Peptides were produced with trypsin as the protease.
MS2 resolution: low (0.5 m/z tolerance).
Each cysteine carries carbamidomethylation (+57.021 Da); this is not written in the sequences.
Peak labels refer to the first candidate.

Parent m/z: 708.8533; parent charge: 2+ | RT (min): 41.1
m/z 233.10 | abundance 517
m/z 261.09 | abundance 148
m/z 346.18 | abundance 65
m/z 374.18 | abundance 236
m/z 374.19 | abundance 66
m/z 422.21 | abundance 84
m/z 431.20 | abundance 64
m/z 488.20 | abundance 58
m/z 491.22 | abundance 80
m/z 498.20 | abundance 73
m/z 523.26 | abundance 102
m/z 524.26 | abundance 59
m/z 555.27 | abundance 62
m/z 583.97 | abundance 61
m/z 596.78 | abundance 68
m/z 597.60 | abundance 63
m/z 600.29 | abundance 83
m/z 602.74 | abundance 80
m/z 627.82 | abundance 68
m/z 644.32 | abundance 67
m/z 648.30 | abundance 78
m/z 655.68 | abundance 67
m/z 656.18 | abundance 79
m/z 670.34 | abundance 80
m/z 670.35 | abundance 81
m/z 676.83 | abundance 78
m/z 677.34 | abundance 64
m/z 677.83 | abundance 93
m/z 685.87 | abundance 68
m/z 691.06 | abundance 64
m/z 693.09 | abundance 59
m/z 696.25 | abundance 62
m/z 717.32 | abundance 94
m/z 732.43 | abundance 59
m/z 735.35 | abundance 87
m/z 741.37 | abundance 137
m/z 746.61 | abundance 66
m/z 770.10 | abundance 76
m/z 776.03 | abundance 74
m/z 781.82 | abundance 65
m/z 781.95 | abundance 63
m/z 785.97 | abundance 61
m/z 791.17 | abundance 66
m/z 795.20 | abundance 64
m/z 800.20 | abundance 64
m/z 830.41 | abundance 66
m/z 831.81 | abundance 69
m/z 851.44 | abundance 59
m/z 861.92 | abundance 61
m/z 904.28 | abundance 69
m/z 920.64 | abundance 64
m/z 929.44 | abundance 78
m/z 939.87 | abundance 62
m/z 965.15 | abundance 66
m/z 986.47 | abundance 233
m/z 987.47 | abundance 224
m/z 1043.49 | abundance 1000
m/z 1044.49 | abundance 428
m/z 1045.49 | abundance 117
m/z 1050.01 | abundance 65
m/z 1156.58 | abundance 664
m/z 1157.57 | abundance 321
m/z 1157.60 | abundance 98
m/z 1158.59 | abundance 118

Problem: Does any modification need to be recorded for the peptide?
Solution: Yes, report oxidation on M1.

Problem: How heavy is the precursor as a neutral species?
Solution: By the relation M = (m/z − 1.00728) × 2, M is 1415.692 Da.

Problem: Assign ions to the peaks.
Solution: 1043.49 y10, 1156.58 y11, 233.10 a2, 1044.49 y10 iso1, 1157.57 y11 iso1, 374.18 b3, 986.47 y9, 261.09 b2, 741.37 y6, 523.26 y4, 422.21 y3, 670.35 y5, 929.44 y8, 648.30 a7, 346.18 a3, 431.20 b4, 488.20 b5

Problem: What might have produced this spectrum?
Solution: M[Oxidation]IIGGGMAFTFQK
P(correct): 99%

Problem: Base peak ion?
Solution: It is y10 at m/z 1043.49: the last 10 residues (GGGMAFTFQK), charge 1+.